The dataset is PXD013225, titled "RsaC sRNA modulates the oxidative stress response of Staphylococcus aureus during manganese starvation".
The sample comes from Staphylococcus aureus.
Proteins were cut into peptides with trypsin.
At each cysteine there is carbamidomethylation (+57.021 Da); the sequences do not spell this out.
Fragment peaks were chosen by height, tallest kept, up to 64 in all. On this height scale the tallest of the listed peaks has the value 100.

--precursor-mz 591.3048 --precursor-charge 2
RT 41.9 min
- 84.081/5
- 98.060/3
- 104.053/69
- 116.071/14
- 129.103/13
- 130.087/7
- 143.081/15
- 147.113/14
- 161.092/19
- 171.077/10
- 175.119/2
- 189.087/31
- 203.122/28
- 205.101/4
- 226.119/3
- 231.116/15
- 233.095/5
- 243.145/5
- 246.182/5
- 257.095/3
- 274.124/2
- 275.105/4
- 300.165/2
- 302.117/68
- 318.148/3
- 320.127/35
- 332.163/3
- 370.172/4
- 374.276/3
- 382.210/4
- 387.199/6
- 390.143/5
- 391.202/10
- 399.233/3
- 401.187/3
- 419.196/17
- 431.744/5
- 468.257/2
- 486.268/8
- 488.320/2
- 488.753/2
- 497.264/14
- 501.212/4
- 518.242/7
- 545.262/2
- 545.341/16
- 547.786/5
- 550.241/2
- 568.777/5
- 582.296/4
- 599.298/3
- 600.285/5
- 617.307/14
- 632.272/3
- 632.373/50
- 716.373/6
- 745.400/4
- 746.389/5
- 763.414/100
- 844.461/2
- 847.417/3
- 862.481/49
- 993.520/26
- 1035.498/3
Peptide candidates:
  STMVMSGNKVK (99%)
Mods: none | Theoretical neutral mass: 1180.5944 Da | Share of listed intensity explained: 86% | Bonds covered: 10 of 10 | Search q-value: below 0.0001 | From protein: Glyceraldehyde-3-phosphate dehydrogenase 2 (gapA2, P64180) | Location: 296-306 | Taxon: Staphylococcus aureus | Observed mass: 1180.595 Da
Marked peaks: y1 = 147.11, y2 = 246.18, y3 = 374.28, y4 = 488.32, y5 = 545.34, y6 = 632.37, y7 = 763.41, y7^2 = 382.21, y8 = 862.48, y8^2 = 431.74, y9 = 993.52, y9^2 = 497.26, y10^2 = 547.79, b2 = 189.09, b3 = 320.13, b4 = 419.20, b5 = 550.24, b10 = 1035.50, y1-H2O = 129.10, y1-NH3 = 130.09, y7-H2O = 745.40, y7-NH3 = 746.39, y9-NH3^2 = 488.75, b2-H2O = 171.08, b3-H2O = 302.12, b4-H2O = 401.19, a2 = 161.09, a4 = 391.20, p-H2O^2 = 582.30, internal MV-CO = 203.12, internal TM-CO = 205.10, internal MV = 231.12, internal TM = 233.10, internal NK = 243.15, internal GNK = 300.17, internal VMS = 318.15, internal TMV = 332.16, internal SGNK = 387.20, internal MSGN = 390.14, internal GNKV = 399.23, imm(K-NH3) = 84.08, imm(M) = 104.05